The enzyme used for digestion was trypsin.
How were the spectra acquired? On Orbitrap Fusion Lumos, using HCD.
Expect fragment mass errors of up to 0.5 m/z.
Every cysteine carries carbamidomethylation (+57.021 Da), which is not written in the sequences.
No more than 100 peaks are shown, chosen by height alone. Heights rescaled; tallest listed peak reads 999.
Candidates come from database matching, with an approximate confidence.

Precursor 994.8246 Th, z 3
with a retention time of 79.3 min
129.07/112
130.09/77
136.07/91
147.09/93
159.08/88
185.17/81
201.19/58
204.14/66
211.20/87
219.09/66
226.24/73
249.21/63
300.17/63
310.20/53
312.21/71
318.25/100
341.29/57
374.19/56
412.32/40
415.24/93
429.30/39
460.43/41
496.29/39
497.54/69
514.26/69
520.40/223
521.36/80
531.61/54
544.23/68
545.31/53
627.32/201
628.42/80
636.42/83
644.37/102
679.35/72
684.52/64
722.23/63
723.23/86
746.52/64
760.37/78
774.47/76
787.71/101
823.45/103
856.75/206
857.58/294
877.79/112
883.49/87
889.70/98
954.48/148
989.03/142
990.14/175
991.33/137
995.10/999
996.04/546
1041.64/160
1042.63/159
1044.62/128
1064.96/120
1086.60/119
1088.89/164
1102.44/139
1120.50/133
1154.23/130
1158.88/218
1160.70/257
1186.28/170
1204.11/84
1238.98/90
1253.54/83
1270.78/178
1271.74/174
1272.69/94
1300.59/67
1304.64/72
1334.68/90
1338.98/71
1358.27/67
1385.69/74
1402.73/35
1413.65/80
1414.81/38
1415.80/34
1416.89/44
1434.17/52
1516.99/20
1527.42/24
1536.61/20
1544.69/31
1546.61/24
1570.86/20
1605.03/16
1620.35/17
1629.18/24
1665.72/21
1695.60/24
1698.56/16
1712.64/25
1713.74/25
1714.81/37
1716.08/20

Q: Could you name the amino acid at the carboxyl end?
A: Lysine, i.e. K.

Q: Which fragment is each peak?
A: {"520.40": "y4", "856.75": "y15^2", "1270.78": "b12", "1271.74": "b12 iso1", "1041.64": "y9 or y19^2", "954.48": "y8", "989.03": "parent-H2O^3", "129.07": "y1-H2O", "823.45": "y7", "644.37": "b6", "318.25": "b3", "147.09": "y1", "136.07": "Y immonium", "883.49": "b8-H2O or y24-H2O^3", "1413.65": "y12", "514.26": "b5-NH3", "219.09": "b2", "684.52": "b13^2", "300.17": "b3-H2O", "722.23": "y6", "201.19": "b2-H2O", "412.32": "y7^2", "1414.81": "y12 iso1", "1544.69": "y13", "1713.74": "y15 iso1", "1712.64": "y15"}

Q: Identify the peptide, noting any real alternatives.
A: AFVVNIKEAQGLPAMDEQSMTSDPYIK - very strong

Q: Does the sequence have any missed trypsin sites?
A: Uncut after K7; total 1.

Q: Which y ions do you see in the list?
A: y1, y4, y6, y7, y8, y12, y13 and y15.